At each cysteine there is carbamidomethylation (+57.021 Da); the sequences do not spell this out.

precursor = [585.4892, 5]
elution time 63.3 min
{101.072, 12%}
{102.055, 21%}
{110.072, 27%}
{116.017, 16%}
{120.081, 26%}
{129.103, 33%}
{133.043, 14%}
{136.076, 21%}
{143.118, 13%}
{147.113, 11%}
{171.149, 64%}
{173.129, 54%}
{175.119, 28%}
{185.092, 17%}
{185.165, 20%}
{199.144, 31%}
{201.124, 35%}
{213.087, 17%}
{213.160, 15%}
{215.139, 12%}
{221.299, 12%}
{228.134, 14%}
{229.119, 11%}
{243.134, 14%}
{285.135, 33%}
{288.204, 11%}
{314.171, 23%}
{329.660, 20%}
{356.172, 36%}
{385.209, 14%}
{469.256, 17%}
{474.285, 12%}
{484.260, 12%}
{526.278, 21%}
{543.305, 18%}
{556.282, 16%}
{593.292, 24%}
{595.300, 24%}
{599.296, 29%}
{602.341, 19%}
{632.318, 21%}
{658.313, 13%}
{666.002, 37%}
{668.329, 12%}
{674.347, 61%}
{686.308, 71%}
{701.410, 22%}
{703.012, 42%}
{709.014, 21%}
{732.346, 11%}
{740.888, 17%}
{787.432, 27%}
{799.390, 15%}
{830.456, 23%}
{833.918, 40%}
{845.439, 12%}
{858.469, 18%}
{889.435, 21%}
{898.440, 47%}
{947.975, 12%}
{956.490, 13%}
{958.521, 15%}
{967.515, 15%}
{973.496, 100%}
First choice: FHAIGCLETVEGEKQQEHEVQWLR
Match confidence: confident
Mods: only the fixed ones | Calculated monoisotopic mass: 2922.4083 Da | Precursor mass error: +0.5 ppm | Species: Homo sapiens
What each peak is:
| m/z | ion |
|---|---|
| 175.119 | y1 |
| 288.204 | y2 |
| 474.285 | y3 |
| 602.341 | y4 |
| 701.410 | y5 |
| 830.456 | y6 |
| 967.515 | y7 |
| 484.260 | y7^2 |
| 740.888 | y11^2 |
| 833.918 | y13^2 |
| 556.282 | y13^3 |
| 898.440 | y14^2 |
| 599.296 | y14^3 |
| 947.975 | y15^2 |
| 632.318 | y15^3 |
| 666.002 | y16^3 |
| 709.014 | y17^3 |
| 285.135 | b2 |
| 356.172 | b3 |
| 469.256 | b4 |
| 526.278 | b5 |
| 686.308 | b6 |
| 799.390 | b7 |
| 668.329 | y10-NH3^2 |
| 889.435 | y14-H2O^2 |
| 658.313 | a6 |
| 173.129 | internal-TV-CO |
| 201.124 | internal-TV |
| 215.139 | internal-LE-CO |
| 228.134 | internal-VQ |
| 229.119 | internal-VE |
| 243.134 | internal-LE |
| 101.072 | imm(Q) |
| 102.055 | imm(E) |
| 110.072 | imm(H) |
| 120.081 | imm(F) |
| 133.043 | imm(C(cam)) |

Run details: Organism of origin: Homo sapiens. Experimental condition: material: kidney tissue; method: LC-MS/MS, Q Exactive HF. The digestion used trypsin. Fragmentation technique: HCD.